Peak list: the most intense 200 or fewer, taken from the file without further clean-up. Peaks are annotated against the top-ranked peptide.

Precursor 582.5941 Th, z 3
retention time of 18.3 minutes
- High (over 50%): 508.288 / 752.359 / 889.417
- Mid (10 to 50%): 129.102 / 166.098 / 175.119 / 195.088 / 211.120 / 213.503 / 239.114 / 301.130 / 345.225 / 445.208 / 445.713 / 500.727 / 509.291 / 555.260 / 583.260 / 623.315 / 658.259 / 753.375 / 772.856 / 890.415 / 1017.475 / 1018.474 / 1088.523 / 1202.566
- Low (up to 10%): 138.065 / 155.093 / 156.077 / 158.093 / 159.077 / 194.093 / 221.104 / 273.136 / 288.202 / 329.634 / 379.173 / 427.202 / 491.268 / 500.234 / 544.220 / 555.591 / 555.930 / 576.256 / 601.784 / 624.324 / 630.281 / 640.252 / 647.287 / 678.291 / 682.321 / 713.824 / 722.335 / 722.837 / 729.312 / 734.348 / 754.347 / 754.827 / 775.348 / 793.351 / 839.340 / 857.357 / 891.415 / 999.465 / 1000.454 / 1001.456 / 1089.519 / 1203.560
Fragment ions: 508.29 (y4) | 889.42 (y7) | 752.36 (y6) | 175.12 (y1) | 239.11 (b2) | 623.32 (y5) | 445.21 (y7^2+) | 890.42 (y7 iso1) | 1017.48 (y8) | 658.26 (b6) | 345.23 (y3) | 1088.52 (y9) | 509.29 (y4 iso1) | 500.73 (y8-NH3^2+) | 211.12 (a2) | 1018.47 (y8 iso1) | 445.71 (y7^2+ iso1) | 1202.57 (y10) | 221.10 (b2-H2O) | 544.22 (b5) | 839.34 (b8-H2O) | 159.08 (int(TG)) | 158.09 (y1-NH3) | 734.35 (y6-H2O) | 891.42 (y7 iso2) | 857.36 (b8) | 1000.45 (y8-NH3) | 1089.52 (y9 iso1) | 500.23 (y8-H2O^2+) | 999.47 (y8-H2O) | 640.25 (b6-H2O) | 1001.46 (y8-NH3 iso1) | 379.17 (b4-H2O) | 329.63 (b6^2+) | 1203.56 (y10 iso1) | 601.78 (y10^2+) | 491.27 (y4-NH3) | 288.20 (y2)
Best hit: HTGTM(ox)NAQHEDYGIR
Match probability: 99%
Runners-up: -
Molecular formula: C71H108N24O26S | Theoretical neutral mass: 1744.7587 Da | Precursor mass error: +1.0 ppm | Intensity explained: 71% | Protein's organism: Dreissena polymorpha | Stretches of unproven order: H1-T2, G3-M5

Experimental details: Sample source (organism): Dreissena polymorpha. Proteins were proteolysed with trypsin. Instrument for these spectra: Q Exactive HF.